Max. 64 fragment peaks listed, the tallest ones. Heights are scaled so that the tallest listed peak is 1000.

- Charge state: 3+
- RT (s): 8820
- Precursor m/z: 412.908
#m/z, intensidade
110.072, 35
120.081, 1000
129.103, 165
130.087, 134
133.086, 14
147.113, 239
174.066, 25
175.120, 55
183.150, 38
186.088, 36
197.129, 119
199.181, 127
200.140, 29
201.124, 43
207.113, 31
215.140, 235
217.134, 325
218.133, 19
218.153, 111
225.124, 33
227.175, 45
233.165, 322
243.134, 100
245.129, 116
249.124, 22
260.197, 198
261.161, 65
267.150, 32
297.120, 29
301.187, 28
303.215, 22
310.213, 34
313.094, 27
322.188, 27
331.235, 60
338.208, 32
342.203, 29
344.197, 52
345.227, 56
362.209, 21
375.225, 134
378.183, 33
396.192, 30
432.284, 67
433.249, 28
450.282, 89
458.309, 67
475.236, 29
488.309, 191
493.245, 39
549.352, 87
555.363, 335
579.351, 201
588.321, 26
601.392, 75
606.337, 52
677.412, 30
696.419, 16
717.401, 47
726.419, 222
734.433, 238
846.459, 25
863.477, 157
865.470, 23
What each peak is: 120.081 immonium F, 129.103 y1-H2O, 130.087 y1-NH3, 147.113 y1, 186.088 GQ internal, 199.181 LL-CO internal, 215.140 LE-CO internal, 217.134 y3-NH3++, 225.124 LE-H2O internal, 227.175 LL internal, 233.165 a2, 243.134 LE internal, 261.161 b2, 303.215 y2, 450.282 y3, 549.352 y4, 677.412 y5, 717.401 y6-NH3, 734.433 y6, 863.477 y7
Peptide call: FLLEGQVFRK
Match probability: 99%
Alternative assignments: none close
Modified residues: none | Molecular formula: C59H93N15O14 | Bond coverage: 8 of 9 | Neutral mass: 1235.702 Da | Residues whose order the peaks leave open: F1-L2

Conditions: Taxonomy: Homo sapiens. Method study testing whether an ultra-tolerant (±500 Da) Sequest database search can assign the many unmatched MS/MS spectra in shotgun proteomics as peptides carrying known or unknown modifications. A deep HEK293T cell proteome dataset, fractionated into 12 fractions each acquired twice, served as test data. Protein digestion was performed with trypsin. Fragmentation by HCD.